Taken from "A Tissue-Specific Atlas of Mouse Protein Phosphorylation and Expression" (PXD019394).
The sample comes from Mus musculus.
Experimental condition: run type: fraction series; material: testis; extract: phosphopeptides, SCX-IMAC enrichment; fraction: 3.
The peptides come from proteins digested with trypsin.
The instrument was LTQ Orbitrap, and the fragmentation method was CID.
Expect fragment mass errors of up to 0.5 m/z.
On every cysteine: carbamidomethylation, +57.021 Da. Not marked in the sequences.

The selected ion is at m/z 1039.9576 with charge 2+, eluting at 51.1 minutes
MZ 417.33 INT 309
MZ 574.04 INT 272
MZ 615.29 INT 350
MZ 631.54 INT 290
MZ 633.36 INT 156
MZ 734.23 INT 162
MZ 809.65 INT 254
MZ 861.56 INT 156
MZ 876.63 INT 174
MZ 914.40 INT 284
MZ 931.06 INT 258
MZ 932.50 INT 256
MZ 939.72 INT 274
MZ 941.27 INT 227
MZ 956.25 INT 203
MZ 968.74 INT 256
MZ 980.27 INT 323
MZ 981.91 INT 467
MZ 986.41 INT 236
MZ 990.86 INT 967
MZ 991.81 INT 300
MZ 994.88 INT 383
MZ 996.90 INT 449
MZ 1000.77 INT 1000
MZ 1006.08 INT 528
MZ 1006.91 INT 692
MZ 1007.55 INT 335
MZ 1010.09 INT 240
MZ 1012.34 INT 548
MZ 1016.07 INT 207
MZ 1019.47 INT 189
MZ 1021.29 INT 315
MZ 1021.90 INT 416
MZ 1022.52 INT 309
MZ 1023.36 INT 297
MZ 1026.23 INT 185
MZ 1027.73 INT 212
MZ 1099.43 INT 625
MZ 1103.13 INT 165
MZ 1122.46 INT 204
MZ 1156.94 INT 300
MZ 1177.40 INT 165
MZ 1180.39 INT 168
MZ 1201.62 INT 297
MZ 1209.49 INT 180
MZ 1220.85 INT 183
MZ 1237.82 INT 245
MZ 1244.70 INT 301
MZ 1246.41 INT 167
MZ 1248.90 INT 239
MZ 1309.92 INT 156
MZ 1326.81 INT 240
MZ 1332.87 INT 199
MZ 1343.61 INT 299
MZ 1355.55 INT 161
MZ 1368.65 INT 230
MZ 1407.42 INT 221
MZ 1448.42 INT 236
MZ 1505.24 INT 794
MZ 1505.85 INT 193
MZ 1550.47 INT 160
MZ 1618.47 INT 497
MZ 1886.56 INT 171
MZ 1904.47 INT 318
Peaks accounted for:
* 417.33 = y3+ +ELR
* 633.36 = y5+ +DT
* 932.50 = y8+ +PDS
* 1099.43 = y9+ +S[+79.9663]
* 1246.41 = y10+ +M[+15.9949]
* 1448.42 = y12+ +DS
* 1505.24 = y13+ +G
* 1618.47 = y14+ +I
* 809.65 = y14++
* 939.72 = y16++ +FL
* 574.04 = b5+
* 980.27 = b9+
* 1904.47 = b17+
* 914.40 = y8-H2O+
* 1407.42 = y13-H3PO4+
* 941.27 = y17-H3PO4++
* 1886.56 = b17-H2O+
* 990.86 = prec-H3PO4++
Match: VTFLIGDSM[+15.9949]S[+79.9663]PDSDTELR (confidence 0.50) / VTFLIGDSM[+15.9949]SPDS[+79.9663]DTELR (confidence 0.45)
Measured neutral mass: 2077.901 Da